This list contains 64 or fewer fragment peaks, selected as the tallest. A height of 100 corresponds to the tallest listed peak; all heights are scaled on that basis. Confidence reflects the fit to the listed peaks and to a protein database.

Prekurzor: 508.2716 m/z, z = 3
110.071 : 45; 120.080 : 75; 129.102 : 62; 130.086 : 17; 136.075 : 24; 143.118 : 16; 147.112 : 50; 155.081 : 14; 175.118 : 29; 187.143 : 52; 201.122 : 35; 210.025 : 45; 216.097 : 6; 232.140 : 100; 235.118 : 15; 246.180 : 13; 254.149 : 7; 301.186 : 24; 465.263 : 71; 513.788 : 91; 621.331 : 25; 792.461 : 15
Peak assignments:
147.112,y1
246.180,y2
792.461,y7
465.263,y8++
513.788,y9++
621.331,y11++
129.102,y1-H2O
130.086,y1-NH3
155.081,a2
254.149,a3
201.122,int VT
216.097,int TN
235.118,int PH
110.071,immonium H
120.080,immonium F
Possible peptides:
1) (pyro)-QAVTNPHNTLFAVK [0.90]
Formula: C69H107N19O20
Error: -0.7 ppm
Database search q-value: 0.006
Source protein: Chaperone protein DnaK (dnaK, Q88DU2)
Position in protein: 57-70
Neutral mass: 1521.793 Da

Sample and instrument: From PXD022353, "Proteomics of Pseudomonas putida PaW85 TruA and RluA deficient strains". The sample originates from Pseudomonas putida KT2440. Sample conditions: strain: PaW85 (KT2440 isogenic); material: whole cells; genotype: rluA deletion; medium: M9 glucose + casamino acids; time: mid-log phase. Enzyme used for proteolysis: trypsin. Data were collected on LTQ Orbitrap XL.